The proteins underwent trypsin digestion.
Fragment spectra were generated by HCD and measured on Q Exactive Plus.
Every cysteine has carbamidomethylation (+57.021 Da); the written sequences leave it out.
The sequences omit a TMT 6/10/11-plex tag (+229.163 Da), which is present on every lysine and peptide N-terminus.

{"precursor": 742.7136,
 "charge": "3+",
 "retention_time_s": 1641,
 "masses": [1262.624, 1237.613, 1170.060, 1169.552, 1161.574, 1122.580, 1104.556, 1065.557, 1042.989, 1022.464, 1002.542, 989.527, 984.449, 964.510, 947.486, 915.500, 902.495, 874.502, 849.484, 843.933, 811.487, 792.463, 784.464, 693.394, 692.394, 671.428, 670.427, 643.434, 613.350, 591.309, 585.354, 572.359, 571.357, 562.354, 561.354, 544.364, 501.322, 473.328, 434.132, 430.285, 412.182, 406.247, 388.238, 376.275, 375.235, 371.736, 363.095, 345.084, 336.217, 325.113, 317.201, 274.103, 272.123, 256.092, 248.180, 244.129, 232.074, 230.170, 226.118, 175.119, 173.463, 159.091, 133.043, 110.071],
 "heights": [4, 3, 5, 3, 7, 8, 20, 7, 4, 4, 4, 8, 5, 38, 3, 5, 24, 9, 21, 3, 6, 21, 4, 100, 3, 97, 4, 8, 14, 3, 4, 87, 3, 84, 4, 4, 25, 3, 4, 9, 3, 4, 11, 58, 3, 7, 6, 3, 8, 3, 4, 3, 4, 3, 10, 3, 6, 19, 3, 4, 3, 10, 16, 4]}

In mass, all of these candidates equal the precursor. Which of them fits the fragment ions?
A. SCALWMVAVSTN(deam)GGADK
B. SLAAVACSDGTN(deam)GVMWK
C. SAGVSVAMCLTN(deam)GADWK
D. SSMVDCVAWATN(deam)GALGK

B, which is SLAAVACSDGTN(deam)GVMWK. Matched b and y ions per candidate: 2 for A, 19 for B, 4 for C and 2 for D.

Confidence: 0.99
Fragment assignments:
133.043,imm. C(cam)
159.091,imm. W
230.170,tag ion
232.074,int AC
256.092,int DGT-H2O
272.123,int N(deam)GV
274.103,int DGT
317.201,b1
345.084,int CSD-H2O
363.095,int CSD
376.275,y1
430.285,b2
434.132,int ACSD
473.328,a3
501.322,b3
544.364,a4
562.354,y2
572.359,b4
643.434,a5
671.428,b5
693.394,y3
792.463,y4
849.484,y5
874.502,a7
902.495,b7
947.486,y6-NH3
964.510,y6
989.527,b8
1065.557,y7
1104.556,b9
1122.580,y8
1161.574,b10
1237.613,y9
1262.624,b11